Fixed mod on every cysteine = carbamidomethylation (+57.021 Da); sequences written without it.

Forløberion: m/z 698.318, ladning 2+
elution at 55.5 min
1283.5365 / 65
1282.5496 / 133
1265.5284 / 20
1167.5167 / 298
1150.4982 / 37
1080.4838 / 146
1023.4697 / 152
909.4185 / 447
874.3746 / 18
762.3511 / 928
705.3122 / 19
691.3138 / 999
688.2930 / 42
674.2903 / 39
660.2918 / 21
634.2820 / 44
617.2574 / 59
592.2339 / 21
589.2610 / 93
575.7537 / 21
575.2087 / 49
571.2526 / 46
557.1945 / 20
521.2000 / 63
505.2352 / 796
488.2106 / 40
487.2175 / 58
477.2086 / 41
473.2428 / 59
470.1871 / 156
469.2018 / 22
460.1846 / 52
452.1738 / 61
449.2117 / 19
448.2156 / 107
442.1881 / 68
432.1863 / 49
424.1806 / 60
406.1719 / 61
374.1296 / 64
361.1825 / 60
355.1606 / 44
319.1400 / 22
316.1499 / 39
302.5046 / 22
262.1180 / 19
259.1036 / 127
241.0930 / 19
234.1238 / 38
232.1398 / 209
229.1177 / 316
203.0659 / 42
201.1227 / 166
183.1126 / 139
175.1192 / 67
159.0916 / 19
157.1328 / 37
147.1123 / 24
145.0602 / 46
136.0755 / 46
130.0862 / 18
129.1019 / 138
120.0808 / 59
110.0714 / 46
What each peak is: {"F immonium": 120.0808, "SG internal": 145.0602, "W immonium": 159.0916, "y1": 175.1192, "a2": 201.1227, "DS internal": 203.0659, "b2": 229.1177, "y2": 232.1398, "NF-CO internal": 234.1238, "SGN-H2O internal": 241.0930, "SGN internal": 259.1036, "NF internal": 262.1180, "b3": 316.1499, "GNF internal": 319.1400, "b4-H2O": 355.1606, "y3": 361.1825, "DSGN internal": 374.1296, "SGNF internal": 406.1719, "y4": 448.2156, "WGSE internal": 460.1846, "b5-H2O": 469.2018, "b5-NH3": 470.1871, "b5": 487.2175, "y5-NH3": 488.2106, "y5": 505.2352, "y11-NH3^2": 575.7537, "b6-NH3": 617.2574, "b6": 634.2820, "y6-NH3": 674.2903, "b7-NH3": 688.2930, "y6": 691.3138, "b7": 705.3122, "y7": 762.3511, "b8-NH3": 874.3746, "y8": 909.4185, "y9": 1023.4697, "y10": 1080.4838, "y11-NH3": 1150.4982, "y11": 1167.5167, "y12": 1282.5496}
Sequence: LDSGNFAWGSEGR
Estimated probability: 99%
Monoisotopic mass: 1394.6215 Da | Share of listed intensity explained: 83% | Bonds covered: 12 of 12 | Species: Nasonia vitripennis | Observed mass: 1394.621 Da | Residues whose order the peaks leave open: none

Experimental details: Organism(s): Nasonia vitripennis. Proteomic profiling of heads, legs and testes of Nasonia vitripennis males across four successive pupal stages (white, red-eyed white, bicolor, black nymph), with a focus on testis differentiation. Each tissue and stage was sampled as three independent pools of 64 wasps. Protein digestion was performed with trypsin. Source instrument: Q Exactive HF.